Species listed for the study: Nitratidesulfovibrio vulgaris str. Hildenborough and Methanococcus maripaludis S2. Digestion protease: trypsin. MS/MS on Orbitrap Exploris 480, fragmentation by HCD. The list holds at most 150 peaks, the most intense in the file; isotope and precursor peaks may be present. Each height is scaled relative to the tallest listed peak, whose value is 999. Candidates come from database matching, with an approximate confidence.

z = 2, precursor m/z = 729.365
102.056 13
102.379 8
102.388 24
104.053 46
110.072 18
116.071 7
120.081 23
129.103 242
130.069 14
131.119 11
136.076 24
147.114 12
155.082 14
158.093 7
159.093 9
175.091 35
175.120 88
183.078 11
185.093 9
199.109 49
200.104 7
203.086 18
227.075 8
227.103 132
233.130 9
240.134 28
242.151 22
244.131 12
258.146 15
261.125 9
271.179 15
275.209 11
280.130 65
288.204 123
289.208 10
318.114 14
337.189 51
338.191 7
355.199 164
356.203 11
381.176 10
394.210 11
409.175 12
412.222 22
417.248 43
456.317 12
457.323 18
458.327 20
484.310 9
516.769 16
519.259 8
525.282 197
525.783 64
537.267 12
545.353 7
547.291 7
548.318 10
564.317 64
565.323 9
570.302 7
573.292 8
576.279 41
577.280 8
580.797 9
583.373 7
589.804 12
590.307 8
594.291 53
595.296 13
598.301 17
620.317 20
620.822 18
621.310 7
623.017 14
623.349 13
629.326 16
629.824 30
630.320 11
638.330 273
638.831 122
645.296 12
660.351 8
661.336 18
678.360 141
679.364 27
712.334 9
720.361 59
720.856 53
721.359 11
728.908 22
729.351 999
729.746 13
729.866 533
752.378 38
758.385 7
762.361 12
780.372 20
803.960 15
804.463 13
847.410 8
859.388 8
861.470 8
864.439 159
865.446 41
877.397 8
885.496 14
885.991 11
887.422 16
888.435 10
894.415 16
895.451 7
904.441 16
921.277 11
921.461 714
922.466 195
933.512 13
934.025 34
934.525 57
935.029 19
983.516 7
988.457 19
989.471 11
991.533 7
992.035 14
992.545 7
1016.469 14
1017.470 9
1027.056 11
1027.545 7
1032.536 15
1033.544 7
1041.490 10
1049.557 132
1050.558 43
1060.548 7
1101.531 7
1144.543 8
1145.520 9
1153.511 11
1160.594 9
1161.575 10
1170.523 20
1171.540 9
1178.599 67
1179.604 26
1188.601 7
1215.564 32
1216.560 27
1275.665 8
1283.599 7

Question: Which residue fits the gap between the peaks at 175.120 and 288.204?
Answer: A gap of 113.084 fits leucine or isoleucine (L/I), residue mass 113.084.

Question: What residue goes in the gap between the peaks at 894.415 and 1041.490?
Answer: Taking the difference yields 147.075, in agreement with phenylalanine (F), residue mass 147.068.

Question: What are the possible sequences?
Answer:
  (-17.03)-QAPEKGWNFELR - firm, 99%

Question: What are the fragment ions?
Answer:
| m/z | ion |
|---|---|
| 102.056 | imm(E) |
| 120.081 | imm(F) |
| 155.082 | a2 |
| 158.093 | y1-NH3 |
| 159.093 | imm(W) |
| 175.120 | y1 |
| 183.078 | b2 |
| 199.109 | internal PE-CO |
| 227.103 | internal PE |
| 240.134 | internal EK-H2O |
| 258.146 | internal EK |
| 271.179 | y2-NH3 |
| 280.130 | b3 |
| 288.204 | y2 |
| 289.208 | y2 13C |
| 337.189 | internal PEK-H2O |
| 338.191 | internal PEK-H2O 13C |
| 355.199 | internal PEK |
| 356.203 | internal PEK 13C |
| 381.176 | a4 |
| 409.175 | b4 |
| 412.222 | internal PEKG |
| 417.248 | y3 |
| 516.769 | y8-NH3++ |
| 519.259 | b5-H2O |
| 525.282 | y8++ |
| 525.783 | y8++ 13C |
| 537.267 | b5 |
| 547.291 | y4-NH3 |
| 564.317 | y4 |
| 565.323 | y4 13C |
| 576.279 | b6-H2O |
| 577.280 | b6-H2O 13C |
| 580.797 | y9-H2O++ |
| 589.804 | y9++ |
| 590.307 | y9++ 13C |
| 594.291 | b6 |
| 595.296 | b6 13C |
| 598.301 | internal PEKGW |
| 629.326 | y10-H2O++ |
| 638.330 | y10++ |
| 638.831 | y10++ 13C |
| 660.351 | y5-H2O |
| 661.336 | y5-NH3 |
| 678.360 | y5 |
| 679.364 | y5 13C |
| 720.361 | precursor-H2O++ |
| 720.856 | precursor-H2O++ 13C |
| 721.359 | precursor-H2O++ 13C2 |
| 752.378 | a7 |
| 762.361 | b7-H2O |
| 780.372 | b7 |
| 847.410 | y6-NH3 |
| 864.439 | y6 |
| 865.446 | y6 13C |
| 894.415 | b8 |
| 904.441 | y7-NH3 |
| 921.461 | y7 |
| 922.466 | y7 13C |
| 1032.536 | y8-NH3 |
| 1033.544 | y8-NH3 13C |
| 1041.490 | b9 |
| 1049.557 | y8 |
| 1050.558 | y8 13C |
| 1160.594 | y9-H2O |
| 1161.575 | y9-NH3 |
| 1170.523 | b10 |
| 1178.599 | y9 |
| 1179.604 | y9 13C |
| 1275.665 | y10 |
| 1283.599 | b11 |

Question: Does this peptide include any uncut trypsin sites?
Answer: Yes: after K5 (1 in all).